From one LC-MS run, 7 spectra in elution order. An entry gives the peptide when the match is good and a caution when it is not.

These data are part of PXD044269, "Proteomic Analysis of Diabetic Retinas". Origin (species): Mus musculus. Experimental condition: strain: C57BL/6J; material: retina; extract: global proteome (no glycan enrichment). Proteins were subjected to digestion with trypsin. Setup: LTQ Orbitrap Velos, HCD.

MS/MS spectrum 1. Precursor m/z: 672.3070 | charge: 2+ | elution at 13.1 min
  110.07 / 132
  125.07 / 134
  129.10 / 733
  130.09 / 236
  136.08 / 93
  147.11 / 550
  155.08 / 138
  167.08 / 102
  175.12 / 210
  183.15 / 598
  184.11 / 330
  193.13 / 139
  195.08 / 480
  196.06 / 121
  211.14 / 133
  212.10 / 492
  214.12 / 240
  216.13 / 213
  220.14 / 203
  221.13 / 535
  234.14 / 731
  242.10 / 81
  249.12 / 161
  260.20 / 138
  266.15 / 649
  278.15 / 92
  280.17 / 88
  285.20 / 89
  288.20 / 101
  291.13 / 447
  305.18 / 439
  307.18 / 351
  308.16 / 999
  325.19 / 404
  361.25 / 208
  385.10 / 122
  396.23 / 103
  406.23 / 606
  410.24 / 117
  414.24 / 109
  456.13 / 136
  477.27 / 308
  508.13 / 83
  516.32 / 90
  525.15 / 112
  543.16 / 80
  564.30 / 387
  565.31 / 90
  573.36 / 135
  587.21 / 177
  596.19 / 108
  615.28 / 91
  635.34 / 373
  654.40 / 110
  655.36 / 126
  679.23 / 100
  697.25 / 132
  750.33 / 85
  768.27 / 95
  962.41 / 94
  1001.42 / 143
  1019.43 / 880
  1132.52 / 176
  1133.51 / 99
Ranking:
  NPLGDD[-18.0106]DASATASK | very low
  NPLGD[-18.0106]DDASATASK | very low
  NPLGDDD[-18.0106]ASATASK | very low
The peaks do not settle the modification site.
Ions assigned (best match):
  110.07 / 132 ?
  125.07 / 134 ?
  129.10 / 733 y1-H2O
  130.09 / 236 y1-NH3
  136.08 / 93 ?
  147.11 / 550 y1
  155.08 / 138 ?
  167.08 / 102 ?
  175.12 / 210 ?
  183.15 / 598 PL-CO internal
  184.11 / 330 a2
  193.13 / 139 ?
  195.08 / 480 b2-NH3
  196.06 / 121 ?
  211.14 / 133 PL internal
  212.10 / 492 b2
  214.12 / 240 ?
  216.13 / 213 y2-H2O
  220.14 / 203 ?
  221.13 / 535 ?
  234.14 / 731 y2
  242.10 / 81 ?
  249.12 / 161 ?
  260.20 / 138 ?
  266.15 / 649 ?
  278.15 / 92 ?
  280.17 / 88 ?
  285.20 / 89 ?
  288.20 / 101 ?
  291.13 / 447 ?
  305.18 / 439 y3
  307.18 / 351 b3-H2O
  308.16 / 999 b3-NH3
  325.19 / 404 b3
  361.25 / 208 ?
  385.10 / 122 GDD[-18.0106]D internal
  396.23 / 103 ?
  406.23 / 606 y4
  410.24 / 117 ?
  414.24 / 109 ?
  456.13 / 136 ?
  477.27 / 308 y5
  508.13 / 83 ?
  516.32 / 90 ?
  525.15 / 112 ?
  543.16 / 80 ?
  564.30 / 387 y6
  565.31 / 90 ?
  573.36 / 135 ?
  587.21 / 177 ?
  596.19 / 108 ?
  615.28 / 91 y13 2+
  635.34 / 373 y7
  654.40 / 110 ?
  655.36 / 126 ?
  679.23 / 100 ?
  697.25 / 132 ?
  750.33 / 85 ?
  768.27 / 95 ?
  962.41 / 94 y10
  1001.42 / 143 y11-H2O
  1019.43 / 880 y11
  1132.52 / 176 y12
  1133.51 / 99 ?

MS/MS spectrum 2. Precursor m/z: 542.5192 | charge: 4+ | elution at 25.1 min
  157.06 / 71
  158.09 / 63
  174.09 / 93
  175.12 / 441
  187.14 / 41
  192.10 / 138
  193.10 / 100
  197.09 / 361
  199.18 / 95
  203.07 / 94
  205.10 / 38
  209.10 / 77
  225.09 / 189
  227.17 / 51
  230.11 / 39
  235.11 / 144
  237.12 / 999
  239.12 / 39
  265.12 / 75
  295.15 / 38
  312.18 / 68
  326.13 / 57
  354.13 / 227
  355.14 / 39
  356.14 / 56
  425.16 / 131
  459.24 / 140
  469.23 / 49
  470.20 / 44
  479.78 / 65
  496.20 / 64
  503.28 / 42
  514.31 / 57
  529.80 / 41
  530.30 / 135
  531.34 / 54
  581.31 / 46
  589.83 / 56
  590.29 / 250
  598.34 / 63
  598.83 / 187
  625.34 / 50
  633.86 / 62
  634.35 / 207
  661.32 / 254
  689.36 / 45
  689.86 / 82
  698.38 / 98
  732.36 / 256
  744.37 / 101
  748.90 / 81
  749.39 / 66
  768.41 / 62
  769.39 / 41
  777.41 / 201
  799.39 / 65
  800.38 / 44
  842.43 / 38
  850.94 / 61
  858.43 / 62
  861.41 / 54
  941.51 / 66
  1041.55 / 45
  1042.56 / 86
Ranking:
  TYSDFGTQAHTGQLQ[+0.9840]SIRR | low
  TYSDFGTQAHTGQ[+0.9840]LQSIRR | very low
The peaks do not settle the modification site.
Ions assigned (best match):
  157.06 / 71 ?
  158.09 / 63 y1-NH3
  174.09 / 93 ?
  175.12 / 441 y1
  187.14 / 41 ?
  192.10 / 138 ?
  193.10 / 100 ?
  197.09 / 361 ?
  199.18 / 95 ?
  203.07 / 94 SD internal
  205.10 / 38 FG internal
  209.10 / 77 AH internal
  225.09 / 189 ?
  227.17 / 51 ?
  230.11 / 39 TQ internal
  235.11 / 144 ?
  237.12 / 999 a2
  239.12 / 39 HT internal
  265.12 / 75 b2
  295.15 / 38 ?
  312.18 / 68 ?
  326.13 / 57 ?
  354.13 / 227 ?
  355.14 / 39 ?
  356.14 / 56 ?
  425.16 / 131 ?
  459.24 / 140 ?
  469.23 / 49 ?
  470.20 / 44 ?
  479.78 / 65 y8 2+
  496.20 / 64 ?
  503.28 / 42 ?
  514.31 / 57 y4-NH3
  529.80 / 41 ?
  530.30 / 135 y9 2+
  531.34 / 54 y4
  581.31 / 46 ?
  589.83 / 56 y10-H2O 2+
  590.29 / 250 ?
  598.34 / 63 ?
  598.83 / 187 y10 2+
  625.34 / 50 y11-H2O 2+
  633.86 / 62 ?
  634.35 / 207 y11 2+
  661.32 / 254 ?
  689.36 / 45 ?
  689.86 / 82 y12-NH3 2+
  698.38 / 98 y12 2+
  732.36 / 256 ?
  744.37 / 101 ?
  748.90 / 81 y13 2+
  749.39 / 66 ?
  768.41 / 62 y14-H2O 2+
  769.39 / 41 ?
  777.41 / 201 y14 2+
  799.39 / 65 ?
  800.38 / 44 ?
  842.43 / 38 y15-NH3 2+
  850.94 / 61 y15 2+
  858.43 / 62 ?
  861.41 / 54 ?
  941.51 / 66 y8-NH3
  1041.55 / 45 ?
  1042.56 / 86 y9-NH3

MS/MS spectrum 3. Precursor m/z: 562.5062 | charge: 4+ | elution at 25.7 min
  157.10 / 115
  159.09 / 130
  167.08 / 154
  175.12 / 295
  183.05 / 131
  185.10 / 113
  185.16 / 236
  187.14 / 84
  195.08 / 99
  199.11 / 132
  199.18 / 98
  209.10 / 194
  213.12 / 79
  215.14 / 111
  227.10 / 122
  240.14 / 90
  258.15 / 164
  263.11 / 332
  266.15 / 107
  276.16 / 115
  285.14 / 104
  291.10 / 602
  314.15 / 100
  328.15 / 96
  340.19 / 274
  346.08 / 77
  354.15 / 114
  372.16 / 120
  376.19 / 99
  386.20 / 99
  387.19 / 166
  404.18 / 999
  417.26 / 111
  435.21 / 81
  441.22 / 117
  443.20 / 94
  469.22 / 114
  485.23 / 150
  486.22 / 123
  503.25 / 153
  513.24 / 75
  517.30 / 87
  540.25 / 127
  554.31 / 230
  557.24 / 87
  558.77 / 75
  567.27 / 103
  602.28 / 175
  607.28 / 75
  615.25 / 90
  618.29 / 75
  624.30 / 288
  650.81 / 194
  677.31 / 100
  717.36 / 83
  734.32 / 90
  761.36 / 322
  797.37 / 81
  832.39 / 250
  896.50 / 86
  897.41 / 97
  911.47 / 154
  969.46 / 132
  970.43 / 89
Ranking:
  M[+15.9949]E[+14.0157]IVDDDVPSFHAHGYQEK | high
Formula: C98H143N25O34S | Bonds covered: 13 of 18
Ions assigned:
  157.10 / 115 ?
  159.09 / 130 ?
  167.08 / 154 ?
  175.12 / 295 ?
  183.05 / 131 ?
  185.10 / 113 ?
  185.16 / 236 ?
  187.14 / 84 ?
  195.08 / 99 ?
  199.11 / 132 ?
  199.18 / 98 ?
  209.10 / 194 HA internal
  213.12 / 79 ?
  215.14 / 111 ?
  227.10 / 122 b2-CH4SO
  240.14 / 90 ?
  258.15 / 164 ?
  263.11 / 332 a2
  266.15 / 107 ?
  276.16 / 115 y2
  285.14 / 104 ?
  291.10 / 602 b2
  314.15 / 100 ?
  328.15 / 96 ?
  340.19 / 274 ?
  346.08 / 77 ?
  354.15 / 114 ?
  372.16 / 120 ?
  376.19 / 99 a3
  386.20 / 99 y3-H2O
  387.19 / 166 y3-NH3
  404.18 / 999 b3
  417.26 / 111 ?
  435.21 / 81 ?
  441.22 / 117 ?
  443.20 / 94 SFHA internal
  469.22 / 114 PSFH internal
  485.23 / 150 y8 2+
  486.22 / 123 ?
  503.25 / 153 b4
  513.24 / 75 ?
  517.30 / 87 ?
  540.25 / 127 PSFHA internal
  554.31 / 230 ?
  557.24 / 87 ?
  558.77 / 75 y9 2+
  567.27 / 103 y4
  602.28 / 175 y10 2+
  607.28 / 75 y5-NH3
  615.25 / 90 ?
  618.29 / 75 b5
  624.30 / 288 y5
  650.81 / 194 y11 2+
  677.31 / 100 PSFHAH internal
  717.36 / 83 ?
  734.32 / 90 ?
  761.36 / 322 y6
  797.37 / 81 ?
  832.39 / 250 y7
  896.50 / 86 ?
  897.41 / 97 ?
  911.47 / 154 ?
  969.46 / 132 y8
  970.43 / 89 y17-NH3 2+

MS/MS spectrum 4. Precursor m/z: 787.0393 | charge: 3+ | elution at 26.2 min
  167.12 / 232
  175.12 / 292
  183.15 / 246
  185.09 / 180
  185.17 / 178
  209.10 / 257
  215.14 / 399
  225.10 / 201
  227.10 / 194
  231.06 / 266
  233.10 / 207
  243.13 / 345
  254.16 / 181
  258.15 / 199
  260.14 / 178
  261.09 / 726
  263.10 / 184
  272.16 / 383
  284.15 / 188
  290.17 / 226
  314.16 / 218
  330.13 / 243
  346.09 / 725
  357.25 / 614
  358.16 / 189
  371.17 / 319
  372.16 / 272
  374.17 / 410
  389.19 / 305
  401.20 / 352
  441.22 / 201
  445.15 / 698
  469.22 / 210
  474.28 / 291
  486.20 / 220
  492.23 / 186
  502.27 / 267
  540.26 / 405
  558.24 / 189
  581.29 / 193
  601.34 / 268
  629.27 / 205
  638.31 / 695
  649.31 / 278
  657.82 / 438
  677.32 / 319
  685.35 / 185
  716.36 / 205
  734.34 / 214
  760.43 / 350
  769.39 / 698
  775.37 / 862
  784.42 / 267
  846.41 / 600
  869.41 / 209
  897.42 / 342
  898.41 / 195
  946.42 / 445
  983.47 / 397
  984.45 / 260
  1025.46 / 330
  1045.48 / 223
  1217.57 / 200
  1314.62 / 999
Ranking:
  KMEIVDDDVPSFHAHGYQE[+14.0157]K | high
Formula: C104H155N27O34S | Bonds covered: 14 of 19
Ions assigned:
  167.12 / 232 ?
  175.12 / 292 ?
  183.15 / 246 ?
  185.09 / 180 ?
  185.17 / 178 ?
  209.10 / 257 ?
  215.14 / 399 ?
  225.10 / 201 ?
  227.10 / 194 ?
  231.06 / 266 ?
  233.10 / 207 ?
  243.13 / 345 ?
  254.16 / 181 ?
  258.15 / 199 ?
  260.14 / 178 b2
  261.09 / 726 ?
  263.10 / 184 ?
  272.16 / 383 ?
  284.15 / 188 ?
  290.17 / 226 y2
  314.16 / 218 ?
  330.13 / 243 ?
  346.09 / 725 DDD internal
  357.25 / 614 ?
  358.16 / 189 ?
  371.17 / 319 b3-H2O
  372.16 / 272 b3-NH3
  374.17 / 410 ?
  389.19 / 305 b3
  401.20 / 352 y3-NH3
  441.22 / 201 ?
  445.15 / 698 ?
  469.22 / 210 PSFH internal
  474.28 / 291 a4
  486.20 / 220 ?
  492.23 / 186 ?
  502.27 / 267 b4
  540.26 / 405 PSFHA internal
  558.24 / 189 ?
  581.29 / 193 y4
  601.34 / 268 b5
  629.27 / 205 ?
  638.31 / 695 y5
  649.31 / 278 ?
  657.82 / 438 y11 2+
  677.32 / 319 PSFHAH internal
  685.35 / 185 ?
  716.36 / 205 b6
  734.34 / 214 ?
  760.43 / 350 ?
  769.39 / 698 ?
  775.37 / 862 y6
  784.42 / 267 ?
  846.41 / 600 y7
  869.41 / 209 ?
  897.42 / 342 ?
  898.41 / 195 ?
  946.42 / 445 b8
  983.47 / 397 y8
  984.45 / 260 ?
  1025.46 / 330 ?
  1045.48 / 223 b9
  1217.57 / 200 y10
  1314.62 / 999 y11

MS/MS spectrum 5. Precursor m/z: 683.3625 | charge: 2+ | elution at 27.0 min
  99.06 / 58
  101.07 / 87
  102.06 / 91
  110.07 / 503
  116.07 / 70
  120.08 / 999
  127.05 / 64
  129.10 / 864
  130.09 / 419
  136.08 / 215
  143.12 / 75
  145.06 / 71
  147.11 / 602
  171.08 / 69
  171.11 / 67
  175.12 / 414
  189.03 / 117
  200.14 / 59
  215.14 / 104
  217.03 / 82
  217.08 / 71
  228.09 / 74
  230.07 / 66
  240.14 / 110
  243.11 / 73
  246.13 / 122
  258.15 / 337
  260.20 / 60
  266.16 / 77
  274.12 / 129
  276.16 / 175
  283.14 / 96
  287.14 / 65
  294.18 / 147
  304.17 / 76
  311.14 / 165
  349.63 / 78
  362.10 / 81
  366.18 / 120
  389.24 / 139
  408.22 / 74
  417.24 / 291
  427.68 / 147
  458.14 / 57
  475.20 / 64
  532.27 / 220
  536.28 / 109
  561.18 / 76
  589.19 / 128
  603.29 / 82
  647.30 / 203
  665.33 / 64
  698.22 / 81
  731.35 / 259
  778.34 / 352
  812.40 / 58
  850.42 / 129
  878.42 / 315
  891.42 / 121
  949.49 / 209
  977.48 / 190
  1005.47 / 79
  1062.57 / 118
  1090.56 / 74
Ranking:
  [+42.0106]-AFRGEQFVLEK | moderate
Ions assigned:
  99.06 / 58 ?
  101.07 / 87 immonium Q
  102.06 / 91 immonium E
  110.07 / 503 ?
  116.07 / 70 ?
  120.08 / 999 immonium F
  127.05 / 64 ?
  129.10 / 864 y1-H2O
  130.09 / 419 y1-NH3
  136.08 / 215 ?
  143.12 / 75 ?
  145.06 / 71 ?
  147.11 / 602 y1
  171.08 / 69 ?
  171.11 / 67 ?
  175.12 / 414 ?
  189.03 / 117 ?
  200.14 / 59 ?
  215.14 / 104 ?
  217.03 / 82 ?
  217.08 / 71 ?
  228.09 / 74 ?
  230.07 / 66 ?
  240.14 / 110 ?
  243.11 / 73 b2-H2O
  246.13 / 122 ?
  258.15 / 337 y2-H2O
  260.20 / 60 ?
  266.16 / 77 ?
  274.12 / 129 ?
  276.16 / 175 y2
  283.14 / 96 ?
  287.14 / 65 ?
  294.18 / 147 ?
  304.17 / 76 ?
  311.14 / 165 ?
  349.63 / 78 ?
  362.10 / 81 ?
  366.18 / 120 b6 2+
  389.24 / 139 y3
  408.22 / 74 ?
  417.24 / 291 ?
  427.68 / 147 ?
  458.14 / 57 ?
  475.20 / 64 ?
  532.27 / 220 ?
  536.28 / 109 ?
  561.18 / 76 ?
  589.19 / 128 ?
  603.29 / 82 b5
  647.30 / 203 ?
  665.33 / 64 ?
  698.22 / 81 ?
  731.35 / 259 b6
  778.34 / 352 ?
  812.40 / 58 ?
  850.42 / 129 a7
  878.42 / 315 b7
  891.42 / 121 ?
  949.49 / 209 y8
  977.48 / 190 b8
  1005.47 / 79 ?
  1062.57 / 118 a9
  1090.56 / 74 b9

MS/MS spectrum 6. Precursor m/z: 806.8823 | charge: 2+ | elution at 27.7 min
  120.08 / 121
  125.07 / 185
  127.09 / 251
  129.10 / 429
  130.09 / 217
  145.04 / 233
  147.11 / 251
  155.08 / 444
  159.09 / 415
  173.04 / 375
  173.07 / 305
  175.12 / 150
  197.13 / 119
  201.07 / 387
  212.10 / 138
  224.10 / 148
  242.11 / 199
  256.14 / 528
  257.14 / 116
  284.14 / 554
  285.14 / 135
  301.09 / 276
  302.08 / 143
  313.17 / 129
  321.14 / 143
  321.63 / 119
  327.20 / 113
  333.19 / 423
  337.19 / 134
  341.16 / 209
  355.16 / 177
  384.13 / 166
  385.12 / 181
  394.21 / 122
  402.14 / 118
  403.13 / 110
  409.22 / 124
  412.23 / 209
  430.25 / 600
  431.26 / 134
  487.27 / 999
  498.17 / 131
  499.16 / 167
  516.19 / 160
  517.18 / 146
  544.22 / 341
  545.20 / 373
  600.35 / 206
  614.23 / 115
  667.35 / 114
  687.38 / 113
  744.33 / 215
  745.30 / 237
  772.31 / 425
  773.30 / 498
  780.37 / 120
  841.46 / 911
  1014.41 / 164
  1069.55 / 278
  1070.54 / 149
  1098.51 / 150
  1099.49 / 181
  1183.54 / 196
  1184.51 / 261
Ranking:
  M[+15.9949]AQT[-18.0106]NPMPGSLGPWK | low
Ions assigned:
  120.08 / 121 ?
  125.07 / 185 ?
  127.09 / 251 ?
  129.10 / 429 y1-H2O
  130.09 / 217 y1-NH3
  145.04 / 233 ?
  147.11 / 251 y1
  155.08 / 444 b2-CH4SO
  159.09 / 415 immonium W
  173.04 / 375 ?
  173.07 / 305 ?
  175.12 / 150 ?
  197.13 / 119 ?
  201.07 / 387 b2-H2O
  212.10 / 138 ?
  224.10 / 148 ?
  242.11 / 199 ?
  256.14 / 528 ?
  257.14 / 116 ?
  284.14 / 554 ?
  285.14 / 135 ?
  301.09 / 276 ?
  302.08 / 143 ?
  313.17 / 129 ?
  321.14 / 143 ?
  321.63 / 119 ?
  327.20 / 113 ?
  333.19 / 423 y2
  337.19 / 134 ?
  341.16 / 209 GPW internal
  355.16 / 177 ?
  384.13 / 166 ?
  385.12 / 181 ?
  394.21 / 122 ?
  402.14 / 118 ?
  403.13 / 110 ?
  409.22 / 124 ?
  412.23 / 209 y8-H2O 2+
  430.25 / 600 y3
  431.26 / 134 ?
  487.27 / 999 y4
  498.17 / 131 ?
  499.16 / 167 ?
  516.19 / 160 ?
  517.18 / 146 ?
  544.22 / 341 b5
  545.20 / 373 ?
  600.35 / 206 y5
  614.23 / 115 ?
  667.35 / 114 ?
  687.38 / 113 y6
  744.33 / 215 ?
  745.30 / 237 ?
  772.31 / 425 b7
  773.30 / 498 ?
  780.37 / 120 ?
  841.46 / 911 y8
  1014.41 / 164 ?
  1069.55 / 278 y10
  1070.54 / 149 ?
  1098.51 / 150 ?
  1099.49 / 181 ?
  1183.54 / 196 b12
  1184.51 / 261 ?

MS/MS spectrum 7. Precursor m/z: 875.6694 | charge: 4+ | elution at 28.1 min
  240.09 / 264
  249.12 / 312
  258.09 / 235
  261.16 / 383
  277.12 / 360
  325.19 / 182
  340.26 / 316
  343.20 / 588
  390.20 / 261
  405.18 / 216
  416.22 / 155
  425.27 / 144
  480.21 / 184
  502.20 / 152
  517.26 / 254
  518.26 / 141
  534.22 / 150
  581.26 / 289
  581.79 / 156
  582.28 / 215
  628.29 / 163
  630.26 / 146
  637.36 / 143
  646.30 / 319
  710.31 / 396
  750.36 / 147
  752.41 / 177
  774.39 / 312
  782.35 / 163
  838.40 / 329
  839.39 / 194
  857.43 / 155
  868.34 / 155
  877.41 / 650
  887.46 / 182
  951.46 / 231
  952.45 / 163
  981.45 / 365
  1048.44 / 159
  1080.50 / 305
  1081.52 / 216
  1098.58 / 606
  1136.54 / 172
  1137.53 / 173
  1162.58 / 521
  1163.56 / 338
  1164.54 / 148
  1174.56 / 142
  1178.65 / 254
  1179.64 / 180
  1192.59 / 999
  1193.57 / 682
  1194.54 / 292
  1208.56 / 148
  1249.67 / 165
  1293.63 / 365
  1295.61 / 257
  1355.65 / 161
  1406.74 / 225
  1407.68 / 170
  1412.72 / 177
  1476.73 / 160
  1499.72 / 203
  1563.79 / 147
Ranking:
  IIIFEQENFQGHSHE[+14.0157]LSGPC[+57.0215]PNLKETGM[+15.9949]EK | very low
  IIIFE[+14.0157]QENFQGHSHELSGPC[+57.0215]PNLKETGM[+15.9949]EK | very low
  IIIFEQE[+14.0157]NFQGHSHELSGPC[+57.0215]PNLKETGM[+15.9949]EK | very low
The peaks do not settle the modification site.
Ions assigned (best match):
  240.09 / 264 ?
  249.12 / 312 ?
  258.09 / 235 ?
  261.16 / 383 ?
  277.12 / 360 ?
  325.19 / 182 ?
  340.26 / 316 b3
  343.20 / 588 ?
  390.20 / 261 ?
  405.18 / 216 y3-H2O
  416.22 / 155 y4-CH4SO
  425.27 / 144 ?
  480.21 / 184 y4
  502.20 / 152 ?
  517.26 / 254 y5-CH4SO
  518.26 / 141 ?
  534.22 / 150 ?
  581.26 / 289 y5
  581.79 / 156 y10 2+
  582.28 / 215 ?
  628.29 / 163 ?
  630.26 / 146 ?
  637.36 / 143 ?
  646.30 / 319 y6-CH4SO
  710.31 / 396 y6
  750.36 / 147 y14-CH4SO 2+
  752.41 / 177 ?
  774.39 / 312 ?
  782.35 / 163 y14 2+
  838.40 / 329 y7
  839.39 / 194 ?
  857.43 / 155 ?
  868.34 / 155 ?
  877.41 / 650 ?
  887.46 / 182 ?
  951.46 / 231 y8
  952.45 / 163 ?
  981.45 / 365 ?
  1048.44 / 159 ?
  1080.50 / 305 ?
  1081.52 / 216 ?
  1098.58 / 606 y10-CH4SO
  1136.54 / 172 ?
  1137.53 / 173 ?
  1162.58 / 521 y10
  1163.56 / 338 ?
  1164.54 / 148 ?
  1174.56 / 142 ?
  1178.65 / 254 ?
  1179.64 / 180 ?
  1192.59 / 999 ?
  1193.57 / 682 ?
  1194.54 / 292 ?
  1208.56 / 148 ?
  1249.67 / 165 ?
  1293.63 / 365 ?
  1295.61 / 257 ?
  1355.65 / 161 ?
  1406.74 / 225 ?
  1407.68 / 170 ?
  1412.72 / 177 ?
  1476.73 / 160 ?
  1499.72 / 203 y14-CH4SO
  1563.79 / 147 ?